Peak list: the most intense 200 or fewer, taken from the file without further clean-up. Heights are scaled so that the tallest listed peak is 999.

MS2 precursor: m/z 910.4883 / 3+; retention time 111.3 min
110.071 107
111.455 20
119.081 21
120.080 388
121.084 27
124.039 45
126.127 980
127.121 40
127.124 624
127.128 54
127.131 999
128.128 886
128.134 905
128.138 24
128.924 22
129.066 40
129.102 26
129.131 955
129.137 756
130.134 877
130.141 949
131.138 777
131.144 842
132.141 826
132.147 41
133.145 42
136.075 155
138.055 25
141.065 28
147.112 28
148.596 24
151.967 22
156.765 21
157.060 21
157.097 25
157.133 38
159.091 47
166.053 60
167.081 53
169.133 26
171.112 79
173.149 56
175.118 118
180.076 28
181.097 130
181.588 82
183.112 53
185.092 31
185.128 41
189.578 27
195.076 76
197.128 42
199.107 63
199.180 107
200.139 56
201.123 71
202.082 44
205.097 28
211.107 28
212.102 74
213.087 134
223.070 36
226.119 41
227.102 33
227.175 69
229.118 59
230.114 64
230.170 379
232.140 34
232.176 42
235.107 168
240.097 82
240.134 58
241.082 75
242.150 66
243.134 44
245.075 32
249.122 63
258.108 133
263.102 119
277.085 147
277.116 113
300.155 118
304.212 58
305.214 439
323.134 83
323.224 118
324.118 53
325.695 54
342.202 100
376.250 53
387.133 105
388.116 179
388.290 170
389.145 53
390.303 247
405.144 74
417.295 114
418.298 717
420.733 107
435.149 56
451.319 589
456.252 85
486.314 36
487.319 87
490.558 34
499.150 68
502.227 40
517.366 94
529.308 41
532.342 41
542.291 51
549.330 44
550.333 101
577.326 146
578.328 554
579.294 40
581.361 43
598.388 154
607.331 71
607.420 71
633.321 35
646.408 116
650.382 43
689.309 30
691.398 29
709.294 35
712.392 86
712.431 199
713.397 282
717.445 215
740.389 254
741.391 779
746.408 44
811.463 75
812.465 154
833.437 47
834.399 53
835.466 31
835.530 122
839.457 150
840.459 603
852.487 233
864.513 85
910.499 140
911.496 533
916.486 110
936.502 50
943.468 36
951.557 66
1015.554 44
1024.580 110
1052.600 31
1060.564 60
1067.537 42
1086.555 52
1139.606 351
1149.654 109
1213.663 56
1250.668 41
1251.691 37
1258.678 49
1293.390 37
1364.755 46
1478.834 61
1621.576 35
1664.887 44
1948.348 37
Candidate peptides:
  LLDFGSLSNLQVTQPTVGM(ox)NFK(tmtpro), probability 0.98
Modified residues: oxidation on M19 and a TMTpro tag on K22 | Bond coverage: 12 of 21 | Species: Mus musculus | Measured neutral mass: 2728.443 Da | Order not fixed by the main ion series: F4-S6, N9-L10, Q11-Q14, P15-T16, G18-M19
Assigned peaks: 127.131 (reporter ion); 126.127 (reporter ion); 129.131 (reporter ion); 130.141 (reporter ion); 128.134 (reporter ion); 128.128 (reporter ion); 130.134 (reporter ion); 131.144 (reporter ion); 132.141 (reporter ion); 131.138 (reporter ion); 129.137 (reporter ion); 127.124 (reporter ion); 451.319 (y1); 305.214 (whole tag); 120.080 (Imm-F); 852.487 (y5-CH4SO); 712.431 (y3); 598.388 (y2); 916.486 (y5); 1149.654 (y8-CH4SO); 199.180 (a2); 342.202 (b3); 607.331 (y8^2); 227.175 (b2); 951.557 (y6-CH4SO); 1060.564 (b10); 1213.663 (y8); 127.128 (reporter ion); 833.437 (b8); 746.408 (b7); 1015.554 (y6); 581.361 (y2-NH3); 133.145 (reporter ion); 132.147 (reporter ion); 127.121 (reporter ion); 633.321 (b6); 1052.600 (y7-CH4SO); 121.084 (Imm-F+i); 128.138 (reporter ion)

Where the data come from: Sample origin: Mus musculus. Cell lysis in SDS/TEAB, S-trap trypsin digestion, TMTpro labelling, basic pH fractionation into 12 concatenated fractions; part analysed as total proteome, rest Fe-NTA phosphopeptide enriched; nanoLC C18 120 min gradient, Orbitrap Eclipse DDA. Experimental condition: material: chondrocytes; extract: total protein (unenriched); fraction: 03. Proteins were cut into peptides with trypsin.